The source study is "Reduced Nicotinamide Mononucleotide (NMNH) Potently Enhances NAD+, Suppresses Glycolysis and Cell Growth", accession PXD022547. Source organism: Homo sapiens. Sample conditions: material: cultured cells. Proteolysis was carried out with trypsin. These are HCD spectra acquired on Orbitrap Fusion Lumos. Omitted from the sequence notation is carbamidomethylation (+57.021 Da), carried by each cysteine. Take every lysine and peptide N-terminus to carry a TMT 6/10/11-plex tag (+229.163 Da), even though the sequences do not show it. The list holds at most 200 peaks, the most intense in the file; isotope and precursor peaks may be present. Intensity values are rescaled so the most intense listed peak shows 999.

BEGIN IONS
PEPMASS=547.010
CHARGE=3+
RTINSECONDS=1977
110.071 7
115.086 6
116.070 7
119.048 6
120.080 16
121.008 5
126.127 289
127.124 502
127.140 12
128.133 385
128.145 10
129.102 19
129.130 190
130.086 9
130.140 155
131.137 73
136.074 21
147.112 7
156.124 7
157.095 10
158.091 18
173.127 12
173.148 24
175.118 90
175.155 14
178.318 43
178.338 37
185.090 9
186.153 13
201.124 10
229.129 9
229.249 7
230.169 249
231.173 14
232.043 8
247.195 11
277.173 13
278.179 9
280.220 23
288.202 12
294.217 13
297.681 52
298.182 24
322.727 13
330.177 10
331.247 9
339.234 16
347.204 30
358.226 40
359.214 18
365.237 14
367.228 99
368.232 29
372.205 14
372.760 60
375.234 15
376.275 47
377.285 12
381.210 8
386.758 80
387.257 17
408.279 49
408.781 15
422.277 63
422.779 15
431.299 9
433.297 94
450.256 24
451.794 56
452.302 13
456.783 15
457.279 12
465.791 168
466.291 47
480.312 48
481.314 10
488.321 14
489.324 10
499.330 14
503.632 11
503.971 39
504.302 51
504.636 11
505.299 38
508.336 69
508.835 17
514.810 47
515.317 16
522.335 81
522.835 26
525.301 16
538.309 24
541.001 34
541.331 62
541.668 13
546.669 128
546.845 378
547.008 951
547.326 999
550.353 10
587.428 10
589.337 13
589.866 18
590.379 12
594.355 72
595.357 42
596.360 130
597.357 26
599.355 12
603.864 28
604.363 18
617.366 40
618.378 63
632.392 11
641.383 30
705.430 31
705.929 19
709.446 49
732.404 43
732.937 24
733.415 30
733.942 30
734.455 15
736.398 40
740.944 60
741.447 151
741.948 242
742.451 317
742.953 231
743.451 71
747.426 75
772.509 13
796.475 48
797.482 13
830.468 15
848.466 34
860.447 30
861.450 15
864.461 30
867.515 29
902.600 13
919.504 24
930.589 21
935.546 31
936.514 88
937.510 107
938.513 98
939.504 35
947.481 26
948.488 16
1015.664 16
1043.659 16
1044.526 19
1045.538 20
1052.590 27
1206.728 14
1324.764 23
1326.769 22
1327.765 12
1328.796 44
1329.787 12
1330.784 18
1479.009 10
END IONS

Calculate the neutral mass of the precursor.
A neutral mass of 1638.008 Da follows from (m/z − 1.00728) × 3.

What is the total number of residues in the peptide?
Its length is 9 residues.

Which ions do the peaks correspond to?
376.275 → y1
433.297 → y2
596.360 → y3
709.446 → y4
796.475 → y5
867.515 → y6
1052.590 → y8
587.428 → b1
294.217 → b1(2+)
322.727 → b2(2+)
772.509 → b3
386.758 → b3(2+)
422.277 → b4(2+)
930.589 → b5
465.791 → b5(2+)
1043.659 → b6
522.335 → b6(2+)
1206.728 → b7
603.864 → b7(2+)
456.783 → b5-H2O(2+)
457.279 → b5-NH3(2+)
1015.664 → a6
541.001 → precursor-H2O(3+)
541.331 → precursor-NH3(3+)
547.008 → precursor(3+)
136.074 → Imm-Y
230.169 → tag ion
126.127 → reporter
127.124 → reporter
128.133 → reporter
129.130 → reporter
130.140 → reporter
131.137 → reporter
231.173 → tag ion isotope
387.257 → b3(2+) isotope
422.779 → b4(2+) isotope
466.291 → b5(2+) isotope
522.835 → b6(2+) isotope
541.668 → precursor-NH3(3+) isotope
604.363 → b7(2+) isotope
797.482 → y5 isotope

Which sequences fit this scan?
1. KGQASLYGK - near certain

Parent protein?
SWI/SNF complex subunit SMARCC1 (SMARCC1, Q92922), residues 346 to 354.

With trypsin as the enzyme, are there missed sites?
Missed sites: 1, after K1.

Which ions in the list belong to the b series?
b1, b2, b3, b4, b5, b6 and b7.

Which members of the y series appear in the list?
y1, y2, y3, y4, y5, y6 and y8.